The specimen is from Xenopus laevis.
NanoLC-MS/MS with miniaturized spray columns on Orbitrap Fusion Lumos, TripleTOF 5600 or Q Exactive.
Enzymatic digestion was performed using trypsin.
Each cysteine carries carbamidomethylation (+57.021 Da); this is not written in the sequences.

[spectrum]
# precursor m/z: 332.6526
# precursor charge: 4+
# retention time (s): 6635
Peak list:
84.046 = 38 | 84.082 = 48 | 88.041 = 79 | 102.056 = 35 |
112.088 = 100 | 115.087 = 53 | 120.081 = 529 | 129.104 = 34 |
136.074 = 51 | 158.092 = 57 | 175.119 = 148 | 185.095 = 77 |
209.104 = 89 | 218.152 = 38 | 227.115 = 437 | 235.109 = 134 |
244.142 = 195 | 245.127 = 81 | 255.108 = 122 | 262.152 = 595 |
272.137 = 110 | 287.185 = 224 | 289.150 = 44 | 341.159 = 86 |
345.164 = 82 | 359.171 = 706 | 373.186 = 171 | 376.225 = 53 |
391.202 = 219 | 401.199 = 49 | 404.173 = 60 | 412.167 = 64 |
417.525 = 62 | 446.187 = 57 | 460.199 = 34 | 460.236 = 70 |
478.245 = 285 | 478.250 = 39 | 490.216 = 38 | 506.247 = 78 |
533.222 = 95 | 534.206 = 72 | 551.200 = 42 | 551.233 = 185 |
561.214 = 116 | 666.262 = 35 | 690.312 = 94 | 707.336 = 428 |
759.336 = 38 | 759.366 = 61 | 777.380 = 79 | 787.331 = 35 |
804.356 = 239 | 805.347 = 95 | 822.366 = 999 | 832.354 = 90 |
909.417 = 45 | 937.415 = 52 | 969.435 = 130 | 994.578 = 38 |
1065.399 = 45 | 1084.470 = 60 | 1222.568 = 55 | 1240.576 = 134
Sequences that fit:
- SRDFDRCESR: 0.99
Mods: only the fixed ones; Formula: C51H82N20O20S; Calculated monoisotopic mass: 1326.5735 Da; Cleavages seen: 9 of 9; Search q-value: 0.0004; Measured neutral mass: 1326.581 Da
Identified fragments: y6 = 822.366, b3 = 359.171, y2 = 262.152, imm(F) = 120.081, b2-NH3 = 227.115, y5 = 707.336, y6-H2O = 804.356, y3 = 391.202, b2 = 244.142, y4 = 551.233, y3-H2O = 373.186, y1 = 175.119, y9 = 1240.576, y7 = 969.435, internal DRCE = 561.214, internal RD = 272.137, imm(R-NH3) = 112.088, y4-H2O = 533.222, y6-NH3 = 805.347, y5-NH3 = 690.312, b3-H2O = 341.159, y5-H2O 2+ = 345.164, y2-NH3 = 245.127, imm(D) = 88.041, b6 = 777.380, b4 = 506.247, y4-NH3 = 534.206, b6-H2O = 759.366, y8 = 1084.470, y1-NH3 = 158.092, internal RCE = 446.187, y9-H2O = 1222.568, b7 = 937.415, a7 = 909.417, a4 = 478.250, imm(E-H2O) = 84.046, imm(E) = 102.056, b7-H2O 2+ = 460.199